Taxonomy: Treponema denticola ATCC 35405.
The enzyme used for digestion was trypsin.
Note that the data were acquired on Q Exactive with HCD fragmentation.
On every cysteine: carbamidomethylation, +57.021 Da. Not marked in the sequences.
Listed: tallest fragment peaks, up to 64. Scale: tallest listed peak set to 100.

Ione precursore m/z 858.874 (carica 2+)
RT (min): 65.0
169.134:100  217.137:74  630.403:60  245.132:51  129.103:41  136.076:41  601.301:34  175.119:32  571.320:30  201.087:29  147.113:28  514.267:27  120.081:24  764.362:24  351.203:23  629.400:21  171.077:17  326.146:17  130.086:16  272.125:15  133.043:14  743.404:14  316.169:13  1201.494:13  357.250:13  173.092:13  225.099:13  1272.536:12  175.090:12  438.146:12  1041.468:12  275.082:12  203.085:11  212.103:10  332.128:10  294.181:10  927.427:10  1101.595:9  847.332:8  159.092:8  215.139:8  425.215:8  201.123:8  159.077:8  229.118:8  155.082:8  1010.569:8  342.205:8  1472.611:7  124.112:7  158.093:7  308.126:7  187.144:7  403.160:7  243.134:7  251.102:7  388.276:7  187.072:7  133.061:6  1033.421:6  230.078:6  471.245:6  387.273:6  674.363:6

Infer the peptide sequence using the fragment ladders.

The precursor is at m/z 858.874, its charge is 2+, and its neutral mass is 1715.733 Da.

y fragments, read from the C-terminus, starting with one water and one proton (19.018):
y1 147.113: +128.095 = K
y2 294.181: +147.068 = F
y3 351.203: +57.022 = G
y4 514.267: +163.064 = Y
y5 601.301: +87.034 = S
y6 764.362: +163.061 = Y
y7 927.427: +163.065 = Y
y8 1041.468: +114.041 = N
y9 1201.494: +160.026 = C(+57.02)
y10 1272.536: +71.042 = A
y12 1472.611: +200.075 = a mass that would fit A + E
MH+ - last y ion: 244.13 = a mass that would fit F + P, or L/I + M

In the b series, reading runs from the N-terminus and begins at a proton (1.007):
b2 245.132: +244.125 = a mass that would fit F + P, or L/I + M
b3 316.169: +71.037 = A

Given the precursor mass, the b ion at 316.169 and the y ion at 1272.536 break bonds that are 129.04 apart: E

Putting the steps together: [244.125]AEACNYYSYGFK. This is not a full sequence.

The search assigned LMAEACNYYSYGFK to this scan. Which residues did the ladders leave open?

- LM: calculated 244.125, observed 244.125
Peptide mass: 1715.732 Da (calculated).

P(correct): 0.99
Fragment matches:
147.113  y1 +K
294.181  y2 +F
351.203  y3 +G
514.267  y4 +Y
601.301  y5 +S
764.362  y6 +Y
927.427  y7 +Y
1041.468  y8 +N
1201.494  y9 +C
1272.536  y10 +A
1472.611  y12 +AE
245.132  b2 +LM
316.169  b3 +A
129.103  y1-18
130.086  y1-17
217.137  a2
272.125  int. AEA
308.126  int. SYG
332.128  int. MAE
438.146  int. CNY
120.081  F immonium
133.043  C(cam) immonium
136.076  Y immonium